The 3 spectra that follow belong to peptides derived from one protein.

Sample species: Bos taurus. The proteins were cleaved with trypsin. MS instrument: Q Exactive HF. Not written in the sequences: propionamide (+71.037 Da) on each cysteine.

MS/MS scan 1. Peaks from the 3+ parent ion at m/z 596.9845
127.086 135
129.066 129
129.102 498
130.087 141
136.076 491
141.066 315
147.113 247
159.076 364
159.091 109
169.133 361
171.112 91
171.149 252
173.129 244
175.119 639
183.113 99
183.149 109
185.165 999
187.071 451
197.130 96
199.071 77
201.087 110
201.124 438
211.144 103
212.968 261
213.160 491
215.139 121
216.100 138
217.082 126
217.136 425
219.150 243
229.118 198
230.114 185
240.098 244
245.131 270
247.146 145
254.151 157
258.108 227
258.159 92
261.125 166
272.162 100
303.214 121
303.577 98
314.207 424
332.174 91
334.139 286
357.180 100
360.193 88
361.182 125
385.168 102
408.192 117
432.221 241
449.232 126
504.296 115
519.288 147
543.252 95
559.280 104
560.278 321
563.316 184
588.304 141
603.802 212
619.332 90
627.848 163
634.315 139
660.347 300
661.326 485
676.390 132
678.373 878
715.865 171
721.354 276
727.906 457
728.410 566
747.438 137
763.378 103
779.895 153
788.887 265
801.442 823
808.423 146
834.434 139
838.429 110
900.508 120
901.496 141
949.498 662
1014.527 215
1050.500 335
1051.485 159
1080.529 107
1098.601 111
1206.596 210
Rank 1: LVEQLGVSELSDTDRK
Certainty: very strong
Lower-ranked matches: none
Assigned peaks: [(185.165, "a2"), (129.102, "y1-H2O"), (213.160, "b2"), (314.207, "a3"), (1050.500, "y9"), (660.347, "y12^2"), (721.354, "y6"), (788.887, "y14^2"), (147.113, "y1"), (603.802, "y11^2"), (1206.596, "y11"), (715.865, "y13-NH3^2"), (779.895, "y14-H2O^2"), (519.288, "y4"), (130.087, "y1-NH3"), (634.315, "y5"), (834.434, "y7"), (361.182, "y6^2"), (303.214, "y2"), (838.429, "y15^2"), (357.180, "VEQ internal")]

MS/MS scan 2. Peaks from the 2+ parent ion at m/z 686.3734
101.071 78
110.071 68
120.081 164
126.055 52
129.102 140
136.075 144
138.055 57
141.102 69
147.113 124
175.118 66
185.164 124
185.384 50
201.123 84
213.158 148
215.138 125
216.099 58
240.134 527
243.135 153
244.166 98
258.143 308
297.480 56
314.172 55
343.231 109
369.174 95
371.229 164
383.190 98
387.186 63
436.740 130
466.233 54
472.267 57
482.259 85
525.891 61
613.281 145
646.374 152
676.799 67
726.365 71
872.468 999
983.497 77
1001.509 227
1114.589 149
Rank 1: ASVLEPEGTVEIK
Certainty: very strong
Lower-ranked matches: none
Assigned peaks: [(872.468, "y8"), (240.134, "b3-H2O"), (258.143, "b3"), (1001.509, "y9"), (371.229, "b4"), (243.135, "LE internal"), (646.374, "y6"), (1114.589, "y10"), (213.158, "VL internal"), (613.281, "PEGTVE internal"), (129.102, "y1-H2O"), (436.740, "y8^2"), (215.138, "LE-CO internal"), (147.113, "y1"), (185.164, "VL-CO internal"), (343.231, "a4"), (482.259, "b5-H2O"), (201.123, "TV internal"), (983.497, "b10"), (726.365, "b7"), (387.186, "EGTV internal")]

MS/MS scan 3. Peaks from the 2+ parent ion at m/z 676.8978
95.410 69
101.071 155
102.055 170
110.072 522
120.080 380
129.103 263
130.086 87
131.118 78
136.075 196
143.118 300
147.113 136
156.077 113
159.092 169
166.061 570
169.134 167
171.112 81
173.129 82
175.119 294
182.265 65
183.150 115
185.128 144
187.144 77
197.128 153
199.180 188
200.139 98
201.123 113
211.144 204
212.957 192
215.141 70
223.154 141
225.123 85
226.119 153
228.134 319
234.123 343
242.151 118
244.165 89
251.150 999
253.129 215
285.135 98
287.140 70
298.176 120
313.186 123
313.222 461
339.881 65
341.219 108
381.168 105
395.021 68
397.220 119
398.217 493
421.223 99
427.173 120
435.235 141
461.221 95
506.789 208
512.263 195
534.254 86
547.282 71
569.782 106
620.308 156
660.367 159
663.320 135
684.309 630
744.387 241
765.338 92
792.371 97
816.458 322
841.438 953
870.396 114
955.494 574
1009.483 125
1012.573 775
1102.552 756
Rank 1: LGGIPVGVIAAETR
Certainty: very strong
Lower-ranked matches: none
Assigned peaks: [(1012.573, "y10"), (313.222, "a4"), (816.458, "y8"), (228.134, "b3"), (143.118, "a2"), (175.119, "y1"), (506.789, "y10^2"), (102.055, "immonium E"), (660.367, "y6"), (341.219, "b4"), (200.139, "a3"), (171.112, "b2"), (547.282, "y5")]
Probable second peptide in the scan: IHFNPPLPMMR, charge 2, m/z 676.85; its peaks: b2 251.150, b3 398.217, b4 512.263, y4 534.254, y6 744.387, y7 841.438, y9 1102.552

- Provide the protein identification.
  acetyl-CoA carboxylase (ACACB, A0ABI0NPZ4).